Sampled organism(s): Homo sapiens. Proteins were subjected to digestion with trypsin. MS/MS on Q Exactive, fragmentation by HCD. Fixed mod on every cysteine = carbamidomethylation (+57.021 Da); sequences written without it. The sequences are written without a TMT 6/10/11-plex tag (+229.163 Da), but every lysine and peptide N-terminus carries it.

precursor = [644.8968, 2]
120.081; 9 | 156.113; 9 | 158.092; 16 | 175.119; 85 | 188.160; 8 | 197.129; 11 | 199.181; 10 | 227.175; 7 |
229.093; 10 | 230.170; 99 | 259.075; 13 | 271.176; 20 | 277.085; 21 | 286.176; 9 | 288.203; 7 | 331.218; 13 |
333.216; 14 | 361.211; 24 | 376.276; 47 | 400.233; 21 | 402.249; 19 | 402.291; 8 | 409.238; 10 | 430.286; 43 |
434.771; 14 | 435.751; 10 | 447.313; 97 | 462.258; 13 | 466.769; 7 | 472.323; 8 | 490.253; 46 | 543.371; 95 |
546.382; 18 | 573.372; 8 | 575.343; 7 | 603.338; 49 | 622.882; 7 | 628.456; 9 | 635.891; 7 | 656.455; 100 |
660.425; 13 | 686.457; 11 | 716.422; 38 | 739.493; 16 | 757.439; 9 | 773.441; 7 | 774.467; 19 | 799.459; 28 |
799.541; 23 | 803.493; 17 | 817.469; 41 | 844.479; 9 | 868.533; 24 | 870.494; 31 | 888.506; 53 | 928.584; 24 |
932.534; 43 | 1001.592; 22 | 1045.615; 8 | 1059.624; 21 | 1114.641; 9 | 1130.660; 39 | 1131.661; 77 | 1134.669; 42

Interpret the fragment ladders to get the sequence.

Taking the precursor at m/z 644.8968 with its charge of 2+, we get a neutral mass of 1287.779 Da.

Beginning at water plus a proton (19.018), read the y ions from the C-terminus:
y1 175.119: +156.101 = R
y2 288.203: +113.084 = L/I
y4 472.323: +184.120 = a mass that would fit A + L/I
y5 573.372: +101.049 = T
y6 686.457: +113.085 = L/I
y7 799.541: +113.084 = L/I
y8 928.584: +129.043 = E
From: last y ion; to: whole peptide (MH+); difference: 360.20 = M with the terminal +229.16

b ions in order from the N-terminus, measured from a proton (1.007):
b1 361.211: +360.204 = M with the terminal +229.16
b2 490.253: +129.042 = E
b3 603.338: +113.085 = L/I
b4 716.422: +113.084 = L/I
b5 817.469: +101.047 = T
b6 888.506: +71.037 = A
b7 1001.592: +113.086 = L/I
End of the b ladder to MH+ - H2O: 269.18 = a mass that would fit L/I + R

The peptide matched here is MELLTALLR; its mass is calculated as 1287.779 Da. Note that the steps do not separate L from I.

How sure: 0.99
Labelled peaks: 230.170 is tag ion, 175.119 is y1, 888.506 is b6, 603.338 is b3, 490.253 is b2, 817.469 is b5, 716.422 is b4, 870.494 is b6-H2O, 799.459 is b5-H2O, 928.584 is y8, 361.211 is b1, 799.541 is y7, 1001.592 is b7, 271.176 is y2-NH3, 158.092 is y1-NH3, 333.216 is a1, 462.258 is a2, 686.457 is y6, 286.176 is int(LTA), 573.372 is y5, 472.323 is y4, 575.343 is a3, 635.891 is precursor-H2O(2+), 288.203 is y2